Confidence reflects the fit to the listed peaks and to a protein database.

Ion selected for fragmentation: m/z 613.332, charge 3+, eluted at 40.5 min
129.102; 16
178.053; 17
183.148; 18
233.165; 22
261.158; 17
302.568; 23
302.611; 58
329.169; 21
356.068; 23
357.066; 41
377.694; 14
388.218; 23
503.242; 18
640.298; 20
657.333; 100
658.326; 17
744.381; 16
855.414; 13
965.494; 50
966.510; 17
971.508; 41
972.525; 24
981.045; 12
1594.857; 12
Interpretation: GPKPYNPIVQLQDGPSK
Confidence: 90%
Modified residues: none | Chemical formula: C83H132N22O25 | Explained intensity: 44% | Protein: Carrier domain-containing protein (ASPBRDRAFT_131188, A0A1L9UCM5) | Position in protein: 644-660 | Organism: Aspergillus brasiliensis | Measured neutral mass: 1836.974 Da | Residues the ladder does not order: G1-N6, V9-Q10, L11-Q12, G14-K17
Peaks accounted for: 657.333 (b6) | 971.508 (y9) | 388.218 (y4) | 329.169 (b6 2+) | 640.298 (b6-NH3) | 503.242 (y5) | 129.102 (y1-H2O) | 744.381 (y7) | 377.694 (b7 2+) | 855.414 (y8-NH3)

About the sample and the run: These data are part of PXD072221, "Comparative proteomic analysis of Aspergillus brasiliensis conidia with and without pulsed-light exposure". The sample was taken from Aspergillus brasiliensis CBS 101740. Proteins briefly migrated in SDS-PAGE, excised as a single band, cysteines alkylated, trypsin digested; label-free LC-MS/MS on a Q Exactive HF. Protease for the digest: trypsin. The instrument in this experiment was Q Exactive HF.